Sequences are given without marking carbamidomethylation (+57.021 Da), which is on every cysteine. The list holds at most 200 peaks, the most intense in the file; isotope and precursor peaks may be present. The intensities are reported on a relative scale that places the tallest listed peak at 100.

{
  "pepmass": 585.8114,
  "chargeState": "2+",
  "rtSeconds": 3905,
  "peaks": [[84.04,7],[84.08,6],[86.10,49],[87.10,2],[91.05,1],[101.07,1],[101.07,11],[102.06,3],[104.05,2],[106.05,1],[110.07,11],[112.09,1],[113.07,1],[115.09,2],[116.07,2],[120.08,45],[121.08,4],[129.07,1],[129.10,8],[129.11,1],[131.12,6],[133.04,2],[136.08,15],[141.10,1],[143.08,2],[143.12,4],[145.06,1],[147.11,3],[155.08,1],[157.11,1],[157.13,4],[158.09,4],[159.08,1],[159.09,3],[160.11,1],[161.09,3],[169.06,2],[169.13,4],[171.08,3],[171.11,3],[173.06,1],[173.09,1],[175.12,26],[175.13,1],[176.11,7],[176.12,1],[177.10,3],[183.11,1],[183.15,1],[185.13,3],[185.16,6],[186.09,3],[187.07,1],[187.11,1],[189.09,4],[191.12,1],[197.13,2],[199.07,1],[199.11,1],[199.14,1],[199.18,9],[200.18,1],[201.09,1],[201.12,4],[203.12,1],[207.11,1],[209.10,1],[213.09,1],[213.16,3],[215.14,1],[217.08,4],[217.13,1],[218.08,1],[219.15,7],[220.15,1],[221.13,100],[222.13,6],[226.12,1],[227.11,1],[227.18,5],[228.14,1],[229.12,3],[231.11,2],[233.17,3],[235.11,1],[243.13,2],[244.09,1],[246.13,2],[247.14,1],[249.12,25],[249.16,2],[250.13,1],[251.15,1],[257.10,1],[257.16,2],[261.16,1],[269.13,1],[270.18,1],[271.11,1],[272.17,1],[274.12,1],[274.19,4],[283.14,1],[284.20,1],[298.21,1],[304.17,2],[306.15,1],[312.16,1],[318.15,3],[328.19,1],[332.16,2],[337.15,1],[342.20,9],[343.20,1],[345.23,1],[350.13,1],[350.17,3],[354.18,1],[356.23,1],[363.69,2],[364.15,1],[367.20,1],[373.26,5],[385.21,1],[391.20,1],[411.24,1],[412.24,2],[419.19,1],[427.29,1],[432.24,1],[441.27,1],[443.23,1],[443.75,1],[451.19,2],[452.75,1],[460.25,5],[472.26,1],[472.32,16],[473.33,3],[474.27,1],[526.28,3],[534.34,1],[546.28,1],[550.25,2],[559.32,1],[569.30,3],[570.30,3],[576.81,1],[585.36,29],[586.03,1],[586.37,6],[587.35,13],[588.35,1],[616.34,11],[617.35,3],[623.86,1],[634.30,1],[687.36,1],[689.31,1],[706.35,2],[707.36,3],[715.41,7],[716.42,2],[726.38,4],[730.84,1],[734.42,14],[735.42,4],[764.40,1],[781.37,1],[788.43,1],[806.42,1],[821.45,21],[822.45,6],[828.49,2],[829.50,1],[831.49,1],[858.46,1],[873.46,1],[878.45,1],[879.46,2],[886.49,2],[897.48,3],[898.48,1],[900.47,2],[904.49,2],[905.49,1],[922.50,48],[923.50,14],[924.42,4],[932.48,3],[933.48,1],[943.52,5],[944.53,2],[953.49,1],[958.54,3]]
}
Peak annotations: y1 +R = 175.12; y2 +V = 274.19; y3 +V = 373.26; y4 +V = 472.32; y6 +FD = 734.42; y7 +S = 821.45; y8 +T = 922.50; b2 +TF = 249.12; b3 +T = 350.17; y1-H2O = 157.11; y1-NH3 = 158.09; y2-NH3 = 257.16; y3-NH3 = 356.23; y8-H2O = 904.49; y8-H2O 2+ = 452.75; y9-H2O 2+ = 526.28; b2-H2O = 231.11; b3-H2O = 332.16; b4-H2O = 419.19; a2 = 221.13; parent-H2O 2+ = 576.81; internal TS-CO = 161.09; internal TS-H2O = 171.08; internal TS = 189.09; internal VV = 199.14; internal SF-CO = 207.11; internal SF = 235.11; internal VVV = 298.21; internal SFD = 350.13; internal TSFD = 451.19; imm(R-NH3) = 112.09; imm(F) = 120.08; imm(R) = 129.11; imm(F) isotope = 121.08; y1 isotope = 176.12; a2 isotope = 222.13; b2 isotope = 250.13; y4 isotope = 473.33; y6 isotope = 735.42; y7 isotope = 822.45; y8-H2O isotope = 905.49; y8 isotope = 923.50
Proposed peptide: TFTSFDVVVR
Conf.: 99%
Mods: none
Calculated mass: 1169.6081 Da
Mass error: +0.1 ppm
Share of listed intensity explained: 48%
Cleavages seen: 7 of 9
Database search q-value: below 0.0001
Species: Myxococcus xanthus

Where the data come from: The biological material was derived from Myxococcus xanthus DK 1622. Experimental condition: strain: DK1622 derivative. Enzymatic digestion was performed using trypsin. MS instrument: Q Exactive.